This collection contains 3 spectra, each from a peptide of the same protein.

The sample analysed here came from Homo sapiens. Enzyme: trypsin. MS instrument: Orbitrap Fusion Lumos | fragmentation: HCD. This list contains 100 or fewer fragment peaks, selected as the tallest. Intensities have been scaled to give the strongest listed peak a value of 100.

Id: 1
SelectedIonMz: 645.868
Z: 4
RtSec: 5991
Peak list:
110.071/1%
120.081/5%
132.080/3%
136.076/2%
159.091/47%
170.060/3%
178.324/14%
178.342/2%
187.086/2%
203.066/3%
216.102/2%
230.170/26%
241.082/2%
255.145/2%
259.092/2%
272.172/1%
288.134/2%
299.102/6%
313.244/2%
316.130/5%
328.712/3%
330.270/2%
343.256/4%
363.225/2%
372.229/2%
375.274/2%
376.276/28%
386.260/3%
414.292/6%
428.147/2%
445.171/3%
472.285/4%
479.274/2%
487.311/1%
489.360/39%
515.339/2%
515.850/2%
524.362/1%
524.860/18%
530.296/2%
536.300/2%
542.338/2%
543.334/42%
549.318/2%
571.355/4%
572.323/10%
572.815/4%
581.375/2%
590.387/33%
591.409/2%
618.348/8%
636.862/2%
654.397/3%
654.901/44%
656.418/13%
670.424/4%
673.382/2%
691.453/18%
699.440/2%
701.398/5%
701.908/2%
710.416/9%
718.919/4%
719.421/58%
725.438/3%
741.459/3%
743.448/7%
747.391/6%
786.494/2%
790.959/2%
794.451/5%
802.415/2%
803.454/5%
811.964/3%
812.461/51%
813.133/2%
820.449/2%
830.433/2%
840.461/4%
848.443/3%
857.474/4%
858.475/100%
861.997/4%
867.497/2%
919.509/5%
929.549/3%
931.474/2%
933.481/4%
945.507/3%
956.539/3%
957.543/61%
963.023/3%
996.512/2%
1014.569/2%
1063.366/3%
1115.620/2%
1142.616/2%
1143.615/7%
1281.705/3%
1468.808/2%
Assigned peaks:
  376.276 y1
  489.360 y2
  691.453 y4
  524.860 y5++
  590.387 y6++
  654.901 y7++
  719.421 y8++
  812.461 y9++
  861.997 y10++
  919.509 y11++
  963.023 y12++
  343.256 b1
  414.292 b2
  543.334 b3
  656.418 b4
  743.448 b5
  858.475 b6
  957.543 b7
  1143.615 b8
  945.507 b12++
  515.850 y5-H2O++
  581.375 y6-H2O++
  710.416 y8-H2O++
  803.454 y9-H2O++
  725.438 b5-H2O
  840.461 b6-H2O
  515.339 a3
  929.549 a7
  203.066 int SD
  241.082 int EE-H2O
  259.092 int EE
  288.134 int WE-CO
  316.130 int WE
  445.171 int WEE
  618.348 int EMK(tmt)
  747.391 int EEMK(tmt)
  159.091 W immonium
  230.170 cleaved tag
Leading candidate: (tmt)-LAEISDVWEEMK(tmt)TTLK(tmt)
Confidence: 99%

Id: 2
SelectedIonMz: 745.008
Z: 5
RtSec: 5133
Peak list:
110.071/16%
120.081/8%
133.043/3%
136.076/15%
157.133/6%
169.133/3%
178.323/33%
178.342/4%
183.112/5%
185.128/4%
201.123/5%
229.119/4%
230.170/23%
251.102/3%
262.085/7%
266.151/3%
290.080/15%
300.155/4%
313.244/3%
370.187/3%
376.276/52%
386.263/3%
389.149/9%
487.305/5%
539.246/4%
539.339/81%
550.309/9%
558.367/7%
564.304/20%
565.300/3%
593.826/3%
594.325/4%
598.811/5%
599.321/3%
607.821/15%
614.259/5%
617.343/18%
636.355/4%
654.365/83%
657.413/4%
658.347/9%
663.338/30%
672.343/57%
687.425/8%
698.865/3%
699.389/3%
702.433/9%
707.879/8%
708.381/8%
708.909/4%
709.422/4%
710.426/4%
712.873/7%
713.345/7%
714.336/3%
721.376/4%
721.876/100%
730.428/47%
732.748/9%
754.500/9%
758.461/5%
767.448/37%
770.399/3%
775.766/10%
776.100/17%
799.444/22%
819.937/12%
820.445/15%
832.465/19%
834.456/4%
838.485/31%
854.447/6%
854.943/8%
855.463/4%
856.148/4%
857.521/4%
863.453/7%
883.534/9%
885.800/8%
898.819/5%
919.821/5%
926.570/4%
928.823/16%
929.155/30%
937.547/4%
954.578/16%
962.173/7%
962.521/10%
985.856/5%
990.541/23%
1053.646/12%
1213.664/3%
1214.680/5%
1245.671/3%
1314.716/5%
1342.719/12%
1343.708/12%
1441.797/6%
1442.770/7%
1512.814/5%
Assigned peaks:
  376.276 y1
  539.339 y2
  654.365 y3
  767.448 y4
  838.485 y5
  937.547 y6
  698.865 y10++
  617.343 b5
  730.428 b6
  990.541 b8
  564.304 b9++
  607.821 b10++
  672.343 b11++
  721.876 b12++
  770.399 b13++
  819.937 b14++
  863.453 b15++
  732.748 b17+++
  775.766 b18+++
  799.444 b19+++
  832.465 b20+++
  928.823 b22+++
  636.355 y3-H2O
  1245.671 y18-NH3++
  598.811 b10-H2O++
  663.338 b11-H2O++
  712.873 b12-H2O++
  854.447 b15-H2O++
  702.433 a6
  157.133 int AL-CO
  183.112 int SL-H2O
  185.128 int AL
  201.123 int SL
  229.119 int EV
  262.085 int C(cam)E-CO
  290.080 int C(cam)E
  300.155 int EAV
  389.149 int VC(cam)E
  487.305 int K(tmt)E
  614.259 int PYHSE
  657.413 int K(tmt)EAV
  687.425 int SLK(tmt)E
  754.500 int PVSLK(tmt)
  110.071 H immonium
  133.043 C(cam) immonium
  136.076 Y immonium
  230.170 cleaved tag
  776.100 b18+++ isotope
  820.445 b14++ isotope
  854.943 b15-H2O++ isotope
  929.155 b22+++ isotope
Leading candidate: (tmt)-TAASGIPYHSEVPVSLK(tmt)EAVC(cam)EVALDYK(tmt)
Confidence: 99%

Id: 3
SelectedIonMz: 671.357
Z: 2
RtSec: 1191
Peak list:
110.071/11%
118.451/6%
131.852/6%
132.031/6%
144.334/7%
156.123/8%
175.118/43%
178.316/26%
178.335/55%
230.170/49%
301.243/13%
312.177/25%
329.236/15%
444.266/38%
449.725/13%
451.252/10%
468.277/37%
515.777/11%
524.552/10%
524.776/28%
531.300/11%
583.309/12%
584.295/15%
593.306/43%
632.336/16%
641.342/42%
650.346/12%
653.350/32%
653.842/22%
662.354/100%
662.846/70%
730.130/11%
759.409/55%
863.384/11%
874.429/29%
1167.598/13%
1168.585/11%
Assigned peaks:
  175.118 y1
  312.177 y2
  468.277 y3
  583.309 y4
  449.725 y7++
  329.236 b1
  444.266 b2
  531.300 b3
  759.409 b5
  874.429 b6
  515.777 b7++
  1167.598 b8
  584.295 b8++
  451.252 y3-NH3
  301.243 a1
  662.354 parent-H2O++
  662.846 parent-NH3++
  110.071 H immonium
  230.170 cleaved tag
Leading candidate: (tmt)-VDSIDDRHR
Confidence: 99%

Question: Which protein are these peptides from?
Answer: Spectrin beta chain, non-erythrocytic 1 (SPTBN1, Q01082).